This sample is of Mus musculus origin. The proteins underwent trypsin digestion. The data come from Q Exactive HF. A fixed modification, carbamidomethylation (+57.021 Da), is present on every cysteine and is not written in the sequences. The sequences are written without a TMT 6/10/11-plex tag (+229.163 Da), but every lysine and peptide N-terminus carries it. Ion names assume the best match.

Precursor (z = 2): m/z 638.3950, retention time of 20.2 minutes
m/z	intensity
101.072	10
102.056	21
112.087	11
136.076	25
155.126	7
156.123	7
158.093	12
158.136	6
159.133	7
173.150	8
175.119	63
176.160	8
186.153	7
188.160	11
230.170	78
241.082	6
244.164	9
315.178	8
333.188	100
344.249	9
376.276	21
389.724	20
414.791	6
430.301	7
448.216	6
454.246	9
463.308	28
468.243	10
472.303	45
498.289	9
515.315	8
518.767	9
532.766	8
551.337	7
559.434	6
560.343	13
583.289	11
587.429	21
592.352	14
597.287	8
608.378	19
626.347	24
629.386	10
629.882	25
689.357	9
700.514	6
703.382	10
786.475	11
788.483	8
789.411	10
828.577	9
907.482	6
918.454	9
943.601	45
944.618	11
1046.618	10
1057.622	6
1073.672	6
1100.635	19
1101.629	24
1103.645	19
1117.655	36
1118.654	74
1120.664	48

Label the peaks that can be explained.
175.119 y1; 333.188 y3; 448.216 y4; 689.357 y6; 587.429 b1; 700.514 b2; 828.577 b3; 943.601 b4; 472.303 b4²⁺; 551.337 b6²⁺; 158.093 y1-NH3; 315.178 y3-H2O; 559.434 a1; 629.386 precursor-H2O²⁺; 629.882 precursor-NH3²⁺; 101.072 imm. Q; 112.087 imm. R-NH3; 230.170 tag ion

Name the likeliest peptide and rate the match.
KLQDASR
P(correct): 98%

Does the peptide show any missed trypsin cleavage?
Missed cleavages: 1; C-terminal to K1.

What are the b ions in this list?
b1, b2, b3, b4 and b6.

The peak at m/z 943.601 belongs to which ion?
For m/z 943.601, the assignment is b4: the first 4 residues (KLQD), charge 1+.